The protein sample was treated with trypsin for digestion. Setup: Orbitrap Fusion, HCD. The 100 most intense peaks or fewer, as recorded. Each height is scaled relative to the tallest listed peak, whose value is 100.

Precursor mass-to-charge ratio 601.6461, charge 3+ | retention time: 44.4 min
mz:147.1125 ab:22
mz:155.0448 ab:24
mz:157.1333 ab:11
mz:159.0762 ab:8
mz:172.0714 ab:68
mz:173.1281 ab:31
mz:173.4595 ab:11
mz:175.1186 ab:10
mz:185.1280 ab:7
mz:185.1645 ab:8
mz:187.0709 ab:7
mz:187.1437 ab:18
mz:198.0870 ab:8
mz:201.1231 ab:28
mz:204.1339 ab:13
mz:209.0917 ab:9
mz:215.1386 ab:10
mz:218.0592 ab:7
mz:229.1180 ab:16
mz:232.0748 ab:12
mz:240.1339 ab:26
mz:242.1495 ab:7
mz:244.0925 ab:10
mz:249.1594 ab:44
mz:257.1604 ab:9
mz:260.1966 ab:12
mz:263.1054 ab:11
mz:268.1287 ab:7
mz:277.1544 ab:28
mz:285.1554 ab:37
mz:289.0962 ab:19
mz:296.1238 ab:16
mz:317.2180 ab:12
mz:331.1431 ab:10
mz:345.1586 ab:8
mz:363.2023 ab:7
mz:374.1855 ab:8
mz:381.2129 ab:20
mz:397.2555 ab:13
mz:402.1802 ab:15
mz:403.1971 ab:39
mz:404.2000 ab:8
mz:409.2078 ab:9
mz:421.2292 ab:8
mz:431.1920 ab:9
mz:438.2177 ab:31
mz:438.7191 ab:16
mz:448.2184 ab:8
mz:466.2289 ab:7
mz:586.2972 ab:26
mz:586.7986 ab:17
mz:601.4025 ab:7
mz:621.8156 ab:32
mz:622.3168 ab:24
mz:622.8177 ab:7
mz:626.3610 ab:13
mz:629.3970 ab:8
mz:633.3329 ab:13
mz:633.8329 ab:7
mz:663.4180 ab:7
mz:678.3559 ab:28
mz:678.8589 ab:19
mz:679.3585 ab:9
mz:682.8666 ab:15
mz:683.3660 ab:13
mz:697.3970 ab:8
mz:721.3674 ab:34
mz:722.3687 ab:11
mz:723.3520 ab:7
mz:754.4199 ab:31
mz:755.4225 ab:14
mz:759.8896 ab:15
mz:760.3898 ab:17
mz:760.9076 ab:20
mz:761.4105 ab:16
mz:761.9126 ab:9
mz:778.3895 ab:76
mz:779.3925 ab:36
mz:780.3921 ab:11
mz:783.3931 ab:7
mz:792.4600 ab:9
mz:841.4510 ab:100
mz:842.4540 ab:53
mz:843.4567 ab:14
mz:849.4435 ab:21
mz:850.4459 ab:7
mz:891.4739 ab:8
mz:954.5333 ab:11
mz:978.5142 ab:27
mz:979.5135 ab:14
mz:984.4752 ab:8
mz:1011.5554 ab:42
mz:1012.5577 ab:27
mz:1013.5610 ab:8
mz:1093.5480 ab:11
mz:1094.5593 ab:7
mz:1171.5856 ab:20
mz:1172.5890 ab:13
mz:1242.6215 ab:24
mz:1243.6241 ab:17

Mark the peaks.
147.1125: y1, 260.1966: y2, 397.2555: y3, 626.3610: y5, 697.3970: y6, 754.4199: y7, 841.4510: y8, 421.2292: y8(2+), 954.5333: y9, 1011.5554: y10, 1171.5856: y11, 586.2972: y11(2+), 1242.6215: y12, 621.8156: y12(2+), 678.3559: y13(2+), 759.8896: y14(2+), 172.0714: b2, 285.1554: b3, 448.2184: b4, 155.0448: b2-17, 268.1287: b3-17, 431.1920: b4-17, 257.1604: a3, 289.0962: int. AC(cam)G, 331.1431: int. C(cam)GI, 345.1586: int. IAC(cam), 402.1802: int. IAC(cam)G, 586.7986: y11(2+)+i, 622.3168: y12(2+)+i, 622.8177: y12(2+)+2i, 678.8589: y13(2+)+i, 679.3585: y13(2+)+2i, 755.4225: y7+i, 760.3898: y14(2+)+i, 842.4540: y8+i, 843.4567: y8+2i, 1012.5577: y10+i, 1013.5610: y10+2i, 1172.5890: y11+i, 1243.6241: y12+i

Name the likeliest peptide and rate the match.
GNLYIAC(cam)GISGATQHLK
Conf.: 99%

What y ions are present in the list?
y1, y2, y3, y5, y6, y7, y8, y9, y10, y11, y12, y13 and y14.